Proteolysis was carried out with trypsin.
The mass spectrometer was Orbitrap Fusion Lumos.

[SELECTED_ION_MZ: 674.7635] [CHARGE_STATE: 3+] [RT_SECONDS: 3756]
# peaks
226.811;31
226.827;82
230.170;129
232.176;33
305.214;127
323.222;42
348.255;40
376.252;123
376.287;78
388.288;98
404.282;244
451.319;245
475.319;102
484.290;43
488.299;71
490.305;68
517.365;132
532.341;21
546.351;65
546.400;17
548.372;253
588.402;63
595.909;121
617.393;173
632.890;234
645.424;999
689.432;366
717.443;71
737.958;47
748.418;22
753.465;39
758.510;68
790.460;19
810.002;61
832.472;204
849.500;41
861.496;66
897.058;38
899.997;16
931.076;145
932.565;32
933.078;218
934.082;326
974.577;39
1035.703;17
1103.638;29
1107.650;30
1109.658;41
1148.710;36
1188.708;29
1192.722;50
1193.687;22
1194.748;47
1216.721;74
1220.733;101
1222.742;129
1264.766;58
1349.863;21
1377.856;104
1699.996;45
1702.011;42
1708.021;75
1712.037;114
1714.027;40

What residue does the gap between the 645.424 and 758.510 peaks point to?
A difference of 113.086 is observed; it matches leucine or isoleucine (L/I), residue mass 113.084.

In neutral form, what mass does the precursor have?
2021.269 Da, the result of (m/z minus 1.00728) times 3.

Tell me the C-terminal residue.
Lysine [K].

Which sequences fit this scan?
[+304.2071]-VIAEDK[+304.2071]LPPK[+304.2071] [secure]

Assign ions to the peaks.
305.214 = intact tag; 376.287 = a1; 404.282 = b1; 451.319 = y1; 517.365 = b2; 548.372 = y2; 588.402 = b3; 595.909 = y5^2; 632.890 = b6^2; 645.424 = y3; 689.432 = b7^2; 717.443 = b4; 737.958 = b8^2; 748.418 = internal-AEDK[+304.2071]; 753.465 = y8^2; 758.510 = y4; 790.460 = internal-EDK[+304.2071]L; 810.002 = y9^2; 832.472 = b5; 1264.766 = b6; 1349.863 = a7; 1377.856 = b7

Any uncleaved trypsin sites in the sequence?
Missed cleavages: 1; C-terminal to K6.

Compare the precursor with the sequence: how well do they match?
Using the theoretical m/z of 674.7642, one obtains an error of -1.0 ppm.

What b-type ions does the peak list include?
b1, b2, b3, b4, b5, b6, b7 and b8.

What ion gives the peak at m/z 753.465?
Ion y8^2 is the peak at m/z 753.465: the last 8 residues (AEDKLPPK), charge 2+.